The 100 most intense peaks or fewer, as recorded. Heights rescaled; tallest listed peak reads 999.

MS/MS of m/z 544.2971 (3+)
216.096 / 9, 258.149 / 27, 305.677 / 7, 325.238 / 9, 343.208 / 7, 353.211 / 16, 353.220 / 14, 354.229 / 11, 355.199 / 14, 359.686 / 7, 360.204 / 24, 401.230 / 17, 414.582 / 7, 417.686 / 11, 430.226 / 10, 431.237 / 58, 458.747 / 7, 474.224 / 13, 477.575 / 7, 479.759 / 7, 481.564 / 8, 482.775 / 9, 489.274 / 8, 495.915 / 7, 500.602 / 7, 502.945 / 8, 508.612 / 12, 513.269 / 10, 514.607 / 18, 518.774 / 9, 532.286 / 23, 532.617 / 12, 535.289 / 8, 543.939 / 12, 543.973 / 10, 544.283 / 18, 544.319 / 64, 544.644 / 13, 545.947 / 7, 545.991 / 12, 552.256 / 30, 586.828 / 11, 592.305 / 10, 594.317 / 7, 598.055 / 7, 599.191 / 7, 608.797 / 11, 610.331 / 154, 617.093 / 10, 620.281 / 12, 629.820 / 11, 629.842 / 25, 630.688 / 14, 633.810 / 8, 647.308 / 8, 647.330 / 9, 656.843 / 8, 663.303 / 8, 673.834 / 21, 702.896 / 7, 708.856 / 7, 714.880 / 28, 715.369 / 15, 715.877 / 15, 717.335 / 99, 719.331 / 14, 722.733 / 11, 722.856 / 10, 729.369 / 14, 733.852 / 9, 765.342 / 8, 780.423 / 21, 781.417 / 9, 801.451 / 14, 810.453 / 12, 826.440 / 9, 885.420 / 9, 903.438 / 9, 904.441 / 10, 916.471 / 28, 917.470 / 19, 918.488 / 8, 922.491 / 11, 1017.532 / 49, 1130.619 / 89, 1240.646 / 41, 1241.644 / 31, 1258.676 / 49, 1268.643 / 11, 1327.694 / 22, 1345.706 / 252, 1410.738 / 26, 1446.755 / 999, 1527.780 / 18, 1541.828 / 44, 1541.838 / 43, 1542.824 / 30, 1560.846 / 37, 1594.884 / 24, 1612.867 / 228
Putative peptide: ALTSQLTDKELAQGR
Estimated confidence: 99%
Mods: none
Monoisotopic mass: 1629.8686 Da
Error: +0.5 ppm
Bonds covered: 10 of 14
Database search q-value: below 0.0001
From protein: Malic enzyme (ME2, A0A3Q1MWG7)
Assignments:
431.237 y(4)
801.451 y(7)
401.230 y(7)²⁺
458.747 y(8)²⁺
1017.532 y(9)
1130.619 y(10)
1258.676 y(11)
629.842 y(11)²⁺
1345.706 y(12)
1446.755 y(13)
780.423 y(14)²⁺
479.759 b(9)²⁺
1327.694 y(12)-H2O
714.880 y(13)-H2O²⁺
715.369 y(13)-NH3²⁺
1541.828 y(14)-H2O
355.199 b(4)-H2O
216.096 SQ internal
715.877 y(13)-NH3²⁺ M+1
1542.824 y(14)-H2O M+1

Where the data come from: Sample species: Bos taurus. Conditions of this sample: material: feces; setting: rewilded free-ranging herd, forest and coastal foraging; extract: microbial cell protein, in-gel tryptic digest. Digested with trypsin. Spectrometer: timsTOF Pro.